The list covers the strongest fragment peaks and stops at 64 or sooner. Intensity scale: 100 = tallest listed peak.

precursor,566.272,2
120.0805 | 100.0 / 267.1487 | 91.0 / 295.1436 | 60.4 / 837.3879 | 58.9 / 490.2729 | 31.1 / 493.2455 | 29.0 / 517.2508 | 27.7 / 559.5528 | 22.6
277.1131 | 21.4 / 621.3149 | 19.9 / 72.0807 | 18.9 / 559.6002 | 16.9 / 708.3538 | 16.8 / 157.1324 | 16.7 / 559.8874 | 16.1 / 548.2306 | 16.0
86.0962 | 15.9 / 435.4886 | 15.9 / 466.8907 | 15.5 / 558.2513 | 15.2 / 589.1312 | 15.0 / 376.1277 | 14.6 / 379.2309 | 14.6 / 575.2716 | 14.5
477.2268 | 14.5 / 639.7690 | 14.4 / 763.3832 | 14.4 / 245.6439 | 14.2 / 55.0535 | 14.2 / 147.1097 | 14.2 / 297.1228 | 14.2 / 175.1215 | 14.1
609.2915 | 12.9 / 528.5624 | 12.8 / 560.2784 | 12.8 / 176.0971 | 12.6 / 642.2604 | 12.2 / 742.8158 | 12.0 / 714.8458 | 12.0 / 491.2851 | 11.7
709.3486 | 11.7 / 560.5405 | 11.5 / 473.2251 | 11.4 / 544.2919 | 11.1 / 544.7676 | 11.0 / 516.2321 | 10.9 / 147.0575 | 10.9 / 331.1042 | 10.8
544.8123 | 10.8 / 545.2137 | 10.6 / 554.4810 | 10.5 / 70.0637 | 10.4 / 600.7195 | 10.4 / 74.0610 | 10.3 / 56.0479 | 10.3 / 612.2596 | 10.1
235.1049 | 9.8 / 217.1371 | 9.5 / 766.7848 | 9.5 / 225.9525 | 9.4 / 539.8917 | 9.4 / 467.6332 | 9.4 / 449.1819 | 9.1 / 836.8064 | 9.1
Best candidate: FFESMPFAR
Confidence: firm, 99%
Modifications: none; Calculated monoisotopic mass: 1130.5219 Da; Bond coverage: 5 of 8; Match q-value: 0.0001; Precursor neutral mass: 1130.529 Da
Ion assignments:
* 70.0637 = Imm-P
* 120.0805 = Imm-F
* 175.1215 = y_1
* 245.6439 = y_4^2+
* 267.1487 = a_2
* 295.1436 = b_2
* 490.2729 = y_4
* 621.3149 = y_5
* 642.2604 = b_5
* 708.3538 = y_6
* 837.3879 = y_7

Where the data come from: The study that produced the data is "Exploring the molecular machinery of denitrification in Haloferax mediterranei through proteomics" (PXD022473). In terms of species, the sample is from Haloferax mediterranei ATCC 33500. Experimental condition: strain: R-4 (ATCC 33500); material: membrane fraction (detergent micelles); genotype: wild type; treatment: anaerobic with 50 mM nitrate (denitrifying); time: 6 days anaerobic incubation; medium: 20% salt water with 0.5% yeast extract; extract: Triton X-100 solubilised membrane proteins; method: reversed-phase peptide LC, positive ESI QTOF, Auto MS/MS. Protein digestion was performed with trypsin. Fragmentation: CID.